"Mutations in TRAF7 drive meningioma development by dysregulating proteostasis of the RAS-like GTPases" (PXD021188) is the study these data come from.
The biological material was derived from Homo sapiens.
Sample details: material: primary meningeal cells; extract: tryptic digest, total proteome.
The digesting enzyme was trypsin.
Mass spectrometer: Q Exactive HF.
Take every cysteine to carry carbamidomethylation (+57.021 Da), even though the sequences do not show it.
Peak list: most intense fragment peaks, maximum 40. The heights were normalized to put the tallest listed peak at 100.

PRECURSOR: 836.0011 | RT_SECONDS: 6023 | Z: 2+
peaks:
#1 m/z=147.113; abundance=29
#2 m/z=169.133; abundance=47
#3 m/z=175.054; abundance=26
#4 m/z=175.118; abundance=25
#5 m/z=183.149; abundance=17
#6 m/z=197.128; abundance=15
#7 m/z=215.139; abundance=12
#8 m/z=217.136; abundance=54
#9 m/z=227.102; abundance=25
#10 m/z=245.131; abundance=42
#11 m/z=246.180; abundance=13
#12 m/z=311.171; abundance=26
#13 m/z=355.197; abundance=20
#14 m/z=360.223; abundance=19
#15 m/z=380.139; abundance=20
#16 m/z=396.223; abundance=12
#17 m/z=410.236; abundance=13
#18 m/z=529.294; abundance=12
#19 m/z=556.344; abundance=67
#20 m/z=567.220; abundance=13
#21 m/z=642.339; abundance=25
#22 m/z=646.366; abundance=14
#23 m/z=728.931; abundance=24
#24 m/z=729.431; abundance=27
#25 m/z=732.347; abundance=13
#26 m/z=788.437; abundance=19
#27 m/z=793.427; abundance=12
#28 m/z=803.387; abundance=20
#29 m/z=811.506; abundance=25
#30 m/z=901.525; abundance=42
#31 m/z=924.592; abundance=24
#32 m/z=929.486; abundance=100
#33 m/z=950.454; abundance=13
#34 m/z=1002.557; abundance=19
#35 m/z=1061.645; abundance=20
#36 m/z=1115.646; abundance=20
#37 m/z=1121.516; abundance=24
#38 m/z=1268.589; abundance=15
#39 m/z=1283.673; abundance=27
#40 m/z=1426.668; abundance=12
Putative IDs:
#1 LTPLGQHLAALPVNVK, 0.99
Mods: none
Chemical formula: C77H131N21O20
Calculated mass: 1669.9879 Da
Precursor error: -0.2 ppm
Share of listed intensity explained: 38%
Protein match: ATP-dependent RNA helicase DHX29 (DHX29, Q7Z478)
Residues whose order the peaks leave open: L1-T2, P3-Q6, P12-V13
Annotated peaks:
147.113,y(1)
197.128,b(2)-H2O
215.139,b(2)
246.180,y(2)
311.171,internal-PVN
360.223,y(3)
396.223,internal-PLGQ
410.236,internal-PVNV
556.344,y(5)
646.366,internal-PLGQHL
728.931,y(14)(2+)
729.431,y(14)(2+) iso1
811.506,y(8)
924.592,y(9)
1002.557,b(10)
1061.645,y(10)
1115.646,b(11)